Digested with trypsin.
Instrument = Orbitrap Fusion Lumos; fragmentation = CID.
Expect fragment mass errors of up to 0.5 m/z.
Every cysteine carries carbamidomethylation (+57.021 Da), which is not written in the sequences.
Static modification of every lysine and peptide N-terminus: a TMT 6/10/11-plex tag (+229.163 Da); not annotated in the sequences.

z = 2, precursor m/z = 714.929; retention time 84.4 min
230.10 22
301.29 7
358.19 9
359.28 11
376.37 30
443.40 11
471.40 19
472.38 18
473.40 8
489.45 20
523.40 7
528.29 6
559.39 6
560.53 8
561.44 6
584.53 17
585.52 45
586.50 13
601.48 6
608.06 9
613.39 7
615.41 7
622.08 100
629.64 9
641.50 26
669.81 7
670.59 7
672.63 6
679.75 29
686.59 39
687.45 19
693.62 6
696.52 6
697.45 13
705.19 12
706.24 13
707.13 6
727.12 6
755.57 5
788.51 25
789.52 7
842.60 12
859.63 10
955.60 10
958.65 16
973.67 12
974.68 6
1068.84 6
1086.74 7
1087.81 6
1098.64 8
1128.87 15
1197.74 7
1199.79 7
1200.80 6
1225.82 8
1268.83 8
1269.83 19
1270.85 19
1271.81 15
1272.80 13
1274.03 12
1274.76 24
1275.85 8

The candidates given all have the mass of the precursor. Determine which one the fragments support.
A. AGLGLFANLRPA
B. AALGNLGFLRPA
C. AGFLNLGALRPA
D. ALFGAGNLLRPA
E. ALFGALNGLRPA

Candidate A, AGLGLFANLRPA. Per candidate, the matched b and y ions number 13 for A, 7 for B, 9 for C, 7 for D and 7 for E.

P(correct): 99%
Assigned peaks: 301.29: b1 | 358.19: b2 | 443.40: a3 | 471.40: b3 | 528.29: b4 | 622.08: b10^2 | 641.50: b5 or y6 | 706.24: precursor-H2O^2 | 788.51: y7 | 789.52: y7 13C | 859.63: b7 | 955.60: b8-H2O | 958.65: y9 | 973.67: b8 | 974.68: b8 13C | 1068.84: b9-H2O | 1086.74: b9 | 1128.87: y11 | 1225.82: b10-NH3